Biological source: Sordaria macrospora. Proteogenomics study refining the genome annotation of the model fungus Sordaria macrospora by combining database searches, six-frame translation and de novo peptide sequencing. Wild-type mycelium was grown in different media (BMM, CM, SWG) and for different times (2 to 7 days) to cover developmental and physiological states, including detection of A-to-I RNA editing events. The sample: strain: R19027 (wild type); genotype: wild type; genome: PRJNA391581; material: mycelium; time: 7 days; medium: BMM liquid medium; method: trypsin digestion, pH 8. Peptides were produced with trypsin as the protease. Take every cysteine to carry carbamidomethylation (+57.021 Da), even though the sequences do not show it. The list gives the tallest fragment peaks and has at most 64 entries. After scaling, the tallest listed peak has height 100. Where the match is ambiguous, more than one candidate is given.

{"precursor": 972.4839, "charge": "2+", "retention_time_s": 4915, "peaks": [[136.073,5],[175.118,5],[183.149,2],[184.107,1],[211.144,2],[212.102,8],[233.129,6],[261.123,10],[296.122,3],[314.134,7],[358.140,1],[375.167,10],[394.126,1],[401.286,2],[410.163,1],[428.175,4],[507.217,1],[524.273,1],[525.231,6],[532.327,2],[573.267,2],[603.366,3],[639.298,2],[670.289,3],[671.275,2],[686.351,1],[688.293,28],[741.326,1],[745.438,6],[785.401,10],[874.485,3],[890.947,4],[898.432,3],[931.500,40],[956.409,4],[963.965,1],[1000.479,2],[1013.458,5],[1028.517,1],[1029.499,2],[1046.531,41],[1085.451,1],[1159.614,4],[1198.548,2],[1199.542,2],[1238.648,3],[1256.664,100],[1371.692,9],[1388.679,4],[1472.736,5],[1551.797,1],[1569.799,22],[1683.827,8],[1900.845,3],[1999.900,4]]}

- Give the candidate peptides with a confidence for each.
  YPNPTDPLN(deam)GEAAAMLLR
Confidence: very high
Alternatives: nothing close

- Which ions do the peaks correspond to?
    175.118 y_1
  401.286 y_3
  532.327 y_4
  603.366 y_5
  745.438 y_7
  874.485 y_8
  931.500 y_9
  1046.531 y_10
  1159.614 y_11
  1256.664 y_12
  1371.692 y_13
  686.351 y_13++
  1472.736 y_14
  1569.799 y_15
  785.401 y_15++
  1683.827 y_16
  890.947 y_17++
  261.123 b_2
  375.167 b_3
  573.267 b_5
  688.293 b_6
  898.432 b_8
  1013.458 b_9
  1028.517 y_10-H2O
  1029.499 y_10-NH3
  1238.648 y_12-H2O
  1551.797 y_15-H2O
  358.140 b_3-NH3
  670.289 b_6-H2O
  233.129 a_2
  963.965 prec-NH3++
  183.149 int PL-CO
  184.107 int PN-CO
  211.144 int PL
  212.102 int PN
  296.122 int PTD-H2O
  314.134 int PTD
  428.175 int NPTD
  524.273 int PTDPL
  525.231 int PNPTD
  639.298 int PTDPLN(deam)
  136.073 Y immonium